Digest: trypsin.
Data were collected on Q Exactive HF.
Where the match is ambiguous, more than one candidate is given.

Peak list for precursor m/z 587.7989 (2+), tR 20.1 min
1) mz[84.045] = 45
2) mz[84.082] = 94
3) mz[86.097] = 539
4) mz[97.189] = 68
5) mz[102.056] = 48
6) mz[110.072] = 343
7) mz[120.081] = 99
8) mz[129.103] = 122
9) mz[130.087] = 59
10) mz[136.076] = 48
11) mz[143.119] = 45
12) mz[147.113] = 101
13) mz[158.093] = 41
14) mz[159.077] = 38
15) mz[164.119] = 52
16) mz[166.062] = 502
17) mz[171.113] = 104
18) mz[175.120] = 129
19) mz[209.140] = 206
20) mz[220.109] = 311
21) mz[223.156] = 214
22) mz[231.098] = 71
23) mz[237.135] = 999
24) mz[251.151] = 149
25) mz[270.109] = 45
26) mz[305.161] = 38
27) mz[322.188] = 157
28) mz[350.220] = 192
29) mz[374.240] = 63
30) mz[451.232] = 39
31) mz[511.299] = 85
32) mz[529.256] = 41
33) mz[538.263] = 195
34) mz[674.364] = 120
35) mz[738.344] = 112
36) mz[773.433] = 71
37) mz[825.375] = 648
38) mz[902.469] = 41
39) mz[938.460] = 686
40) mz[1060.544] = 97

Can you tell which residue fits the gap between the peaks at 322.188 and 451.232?
Spacing 129.044 -> glutamate (E), residue mass 129.043.

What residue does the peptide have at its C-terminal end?
R = arginine.

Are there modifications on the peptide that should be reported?
No reportable modification.

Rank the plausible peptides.
VHISGTEEFR (99%)

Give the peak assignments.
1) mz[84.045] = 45 imm(E-H2O)
2) mz[84.082] = 94 none
3) mz[86.097] = 539 imm(L/I)
4) mz[97.189] = 68 none
5) mz[102.056] = 48 imm(E)
6) mz[110.072] = 343 imm(H)
7) mz[120.081] = 99 imm(F)
8) mz[129.103] = 122 none
9) mz[130.087] = 59 none
10) mz[136.076] = 48 none
11) mz[143.119] = 45 none
12) mz[147.113] = 101 none
13) mz[158.093] = 41 y1-NH3
14) mz[159.077] = 38 internal-GT
15) mz[164.119] = 52 none
16) mz[166.062] = 502 none
17) mz[171.113] = 104 none
18) mz[175.120] = 129 y1
19) mz[209.140] = 206 a2
20) mz[220.109] = 311 none
21) mz[223.156] = 214 internal-HI-CO
22) mz[231.098] = 71 internal-TE
23) mz[237.135] = 999 b2
24) mz[251.151] = 149 internal-HI
25) mz[270.109] = 45 none
26) mz[305.161] = 38 y2-NH3
27) mz[322.188] = 157 y2
28) mz[350.220] = 192 b3
29) mz[374.240] = 63 none
30) mz[451.232] = 39 y3
31) mz[511.299] = 85 none
32) mz[529.256] = 41 y9-H2O++
33) mz[538.263] = 195 y9++
34) mz[674.364] = 120 none
35) mz[738.344] = 112 y6
36) mz[773.433] = 71 none
37) mz[825.375] = 648 y7
38) mz[902.469] = 41 none
39) mz[938.460] = 686 y8
40) mz[1060.544] = 97 none
Likely interfering peptide: IGTEVYHNLK, 2+, precursor 587.32. Ions: 147.11 is y1, 171.11 is b2, 374.24 is y3, 511.30 is y4, 674.36 is y5, 773.43 is y6, 902.47 is y7, 1060.54 is y9